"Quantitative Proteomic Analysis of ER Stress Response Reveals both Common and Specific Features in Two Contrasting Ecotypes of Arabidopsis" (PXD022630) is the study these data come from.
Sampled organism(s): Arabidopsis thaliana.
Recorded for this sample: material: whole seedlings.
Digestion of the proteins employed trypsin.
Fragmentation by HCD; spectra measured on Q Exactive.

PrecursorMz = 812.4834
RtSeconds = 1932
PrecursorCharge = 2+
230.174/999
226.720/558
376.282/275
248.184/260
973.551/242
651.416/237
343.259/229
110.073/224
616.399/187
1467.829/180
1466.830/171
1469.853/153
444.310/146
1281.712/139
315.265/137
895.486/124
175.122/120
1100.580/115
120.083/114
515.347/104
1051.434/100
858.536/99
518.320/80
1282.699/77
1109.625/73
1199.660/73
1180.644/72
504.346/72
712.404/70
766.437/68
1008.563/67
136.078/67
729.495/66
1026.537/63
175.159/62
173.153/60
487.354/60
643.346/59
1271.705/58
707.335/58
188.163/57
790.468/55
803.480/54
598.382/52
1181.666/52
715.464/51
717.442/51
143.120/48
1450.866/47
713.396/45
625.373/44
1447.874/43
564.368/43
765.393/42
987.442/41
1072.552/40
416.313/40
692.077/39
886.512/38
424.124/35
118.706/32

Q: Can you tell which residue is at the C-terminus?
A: K (lysine).

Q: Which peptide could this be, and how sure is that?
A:
* [TMT6plex]-LTATIEDFQK[TMT6plex] [high, 99%]

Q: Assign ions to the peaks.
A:
  120.083 Imm-F
  230.174 whole tag
  315.265 a1
  343.259 b1
  376.282 y1
  416.313 a2
  444.310 b2
  487.354 a3
  504.346 y2
  515.347 b3
  598.382 b4-H2O
  616.399 b4
  651.416 y3
  729.495 b5
  766.437 y4
  803.480 p-H2O 2+
  858.536 b6
  895.486 y5
  973.551 b7
  1008.563 y6
  1109.625 y7
  1180.644 y8
  1181.666 y8 13C
  1281.712 y9
  1282.699 y9 13C

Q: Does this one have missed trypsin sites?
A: Missed cleavages: none.

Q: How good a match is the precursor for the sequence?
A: Calc. m/z 812.4715, error +14.6 ppm.

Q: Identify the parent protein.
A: (thale cress) hypothetical protein (At1g15060, A0A384L9K6), residues 310 to 319; number of other genes with the same peptide: 2.